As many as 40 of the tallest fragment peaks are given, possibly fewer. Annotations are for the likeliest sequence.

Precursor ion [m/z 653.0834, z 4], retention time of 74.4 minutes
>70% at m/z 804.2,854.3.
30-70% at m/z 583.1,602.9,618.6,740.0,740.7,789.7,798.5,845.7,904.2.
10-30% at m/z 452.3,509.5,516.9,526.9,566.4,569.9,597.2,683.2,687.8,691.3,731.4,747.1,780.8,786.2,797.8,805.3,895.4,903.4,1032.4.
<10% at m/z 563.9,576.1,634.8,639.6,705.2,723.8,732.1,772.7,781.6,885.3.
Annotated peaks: 854.3 is y15^2, 804.2 is b7, 740.0 is y13^2, 789.7 is y14^2, 618.6 is y11^2, 583.1 is y10^2, 602.9 is y16^3, 903.4 is b8 or y16^2, 683.2 is y12^2, 1032.4 is b9, 786.2 is b7-H2O, 526.9 is y14^3, 687.8 is b12^2, 691.3 is b6, 569.9 is y15^3, 805.3 is b7+i, 509.5 is y9^2, 576.1 is b5, 885.3 is b8-H2O, 723.8 is b13^2
Leading candidate: SIEDMDIVEVNEAFAPQYLAVKK, probability 0.90
Modified residues: none | Chemical formula: C117H185N27O38S | Precursor error: -1.9 ppm | Share of listed intensity explained: 64% | Residues whose order the peaks leave open: S1-M5, A15-K23

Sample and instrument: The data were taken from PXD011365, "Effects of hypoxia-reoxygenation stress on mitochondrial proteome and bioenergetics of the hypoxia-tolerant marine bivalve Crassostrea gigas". The sample under study is from Magallana gigas. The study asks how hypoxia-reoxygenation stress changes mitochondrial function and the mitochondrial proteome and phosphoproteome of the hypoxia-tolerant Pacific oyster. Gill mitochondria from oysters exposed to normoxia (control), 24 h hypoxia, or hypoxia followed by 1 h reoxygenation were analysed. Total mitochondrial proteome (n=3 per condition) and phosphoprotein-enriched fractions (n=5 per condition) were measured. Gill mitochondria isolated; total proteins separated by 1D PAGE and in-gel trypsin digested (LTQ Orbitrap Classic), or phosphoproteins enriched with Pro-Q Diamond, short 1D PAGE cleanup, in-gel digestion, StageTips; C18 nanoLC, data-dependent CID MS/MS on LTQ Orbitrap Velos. Conditions of this sample: material: gill mitochondria. Protease: trypsin. The spectra were recorded with CID fragmentation. Fragments were measured at unit resolution, so match them within 0.5 m/z.